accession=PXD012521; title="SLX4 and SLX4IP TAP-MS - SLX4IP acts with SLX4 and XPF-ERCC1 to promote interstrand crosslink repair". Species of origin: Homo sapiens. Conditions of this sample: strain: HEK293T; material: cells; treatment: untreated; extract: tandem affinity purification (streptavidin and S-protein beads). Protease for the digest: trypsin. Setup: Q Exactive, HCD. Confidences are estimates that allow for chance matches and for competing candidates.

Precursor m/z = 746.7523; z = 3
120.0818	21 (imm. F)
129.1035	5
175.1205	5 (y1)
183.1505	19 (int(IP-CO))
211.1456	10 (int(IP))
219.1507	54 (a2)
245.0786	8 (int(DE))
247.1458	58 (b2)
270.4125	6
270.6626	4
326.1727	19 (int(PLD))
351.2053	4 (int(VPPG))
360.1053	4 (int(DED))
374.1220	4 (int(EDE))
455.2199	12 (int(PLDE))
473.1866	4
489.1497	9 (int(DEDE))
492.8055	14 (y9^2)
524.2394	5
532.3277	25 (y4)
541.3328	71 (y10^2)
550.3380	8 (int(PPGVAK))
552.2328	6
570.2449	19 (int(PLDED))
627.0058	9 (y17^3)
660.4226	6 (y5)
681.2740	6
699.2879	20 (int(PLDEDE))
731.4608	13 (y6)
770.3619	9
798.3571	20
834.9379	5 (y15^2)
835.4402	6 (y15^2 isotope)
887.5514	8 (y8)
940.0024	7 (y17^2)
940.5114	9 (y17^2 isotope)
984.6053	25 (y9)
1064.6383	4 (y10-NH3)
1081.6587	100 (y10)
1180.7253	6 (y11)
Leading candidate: FVIPLDEDEVPPGVAKPLFR 99%
Calculated monoisotopic mass: 2237.2096 Da; Precursor mass error: +11.4 ppm; Order taken from the database: F1-V2, P4-L5, D6-E9, G13-V14, P17-F19